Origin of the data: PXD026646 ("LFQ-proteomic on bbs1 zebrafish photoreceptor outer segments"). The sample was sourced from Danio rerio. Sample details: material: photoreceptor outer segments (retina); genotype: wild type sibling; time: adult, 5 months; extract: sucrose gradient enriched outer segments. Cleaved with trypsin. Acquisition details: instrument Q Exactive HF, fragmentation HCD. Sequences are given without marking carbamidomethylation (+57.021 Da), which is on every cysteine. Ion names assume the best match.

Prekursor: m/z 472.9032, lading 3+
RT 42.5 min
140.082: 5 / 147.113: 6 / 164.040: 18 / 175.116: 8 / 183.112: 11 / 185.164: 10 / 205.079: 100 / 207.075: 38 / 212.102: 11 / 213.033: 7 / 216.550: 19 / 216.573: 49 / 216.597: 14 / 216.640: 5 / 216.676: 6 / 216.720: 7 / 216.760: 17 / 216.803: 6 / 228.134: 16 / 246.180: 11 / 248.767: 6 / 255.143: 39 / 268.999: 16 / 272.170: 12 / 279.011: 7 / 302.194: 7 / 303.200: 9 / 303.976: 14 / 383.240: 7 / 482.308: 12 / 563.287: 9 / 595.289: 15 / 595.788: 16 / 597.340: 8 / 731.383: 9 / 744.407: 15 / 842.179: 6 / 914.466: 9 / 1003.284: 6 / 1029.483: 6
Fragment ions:
- y1, 147.113
- b2, 228.134
- y2, 246.180
- y3, 383.240
- y4, 482.308
- y10-CH4SO^2+, 563.287
- y10^2+, 595.289
- y10^2+ 13C, 595.788
- y5, 597.340
- y6, 744.407
Peptide matches: {"INPNSM[+15.9949]FDVHVK": 0.99}
Mods: oxidation on M6
Mass error: +0.7 ppm
Bond coverage: 7 of 11
Protein match: Phosphorylase, glycogen, muscle b isoform X1 (pygmb, A0AC58FYK6)
Location: 558-569
Measured neutral mass: 1415.688 Da